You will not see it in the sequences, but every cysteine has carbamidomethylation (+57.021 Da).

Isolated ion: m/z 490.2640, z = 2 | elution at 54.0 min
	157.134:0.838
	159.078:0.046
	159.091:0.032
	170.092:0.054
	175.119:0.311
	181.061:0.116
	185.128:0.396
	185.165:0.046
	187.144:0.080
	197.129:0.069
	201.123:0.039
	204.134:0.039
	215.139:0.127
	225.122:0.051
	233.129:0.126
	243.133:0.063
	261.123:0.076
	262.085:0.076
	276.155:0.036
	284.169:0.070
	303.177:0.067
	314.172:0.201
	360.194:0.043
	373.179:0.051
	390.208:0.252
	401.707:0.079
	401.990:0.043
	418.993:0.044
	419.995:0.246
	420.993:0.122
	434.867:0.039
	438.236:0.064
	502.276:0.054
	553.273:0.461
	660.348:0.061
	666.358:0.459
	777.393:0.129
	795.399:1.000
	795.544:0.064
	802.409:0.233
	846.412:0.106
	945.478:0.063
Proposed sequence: AIELYSQR
ID confidence: 99%
Modifications: none
Molecular formula: C43H70N12O14
Error: +0.0 ppm
Explained intensity: 67%
Bond coverage: 6 of 7
From protein: Methionine aminopeptidase (map, O66489)
Protein positions: 2-9
Species: Aquifex aeolicus
Annotation: 157.13 [a2+] | 175.12 [y1+] | 185.13 [b2+] | 215.14 [int IE-CO] | 225.12 [int IE-H2O] | 243.13 [int IE] | 303.18 [y2+] | 314.17 [b3+] | 373.18 [y3-NH3+] | 390.21 [y3+] | 553.27 [y4+] | 666.36 [y5+] | 777.39 [y6-H2O+] | 795.40 [y6+]

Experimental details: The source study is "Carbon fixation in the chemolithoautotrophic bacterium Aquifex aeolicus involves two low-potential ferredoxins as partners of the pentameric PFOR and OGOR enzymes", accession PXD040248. Organism: Aquifex aeolicus. Sample details: strain: VF5; material: cells; medium: SME mineral medium with H2/CO2 and thiosulfate; time: late exponential phase; extract: soluble fraction. Digestion: trypsin. Fragmentation: HCD; instrument: Q Exactive.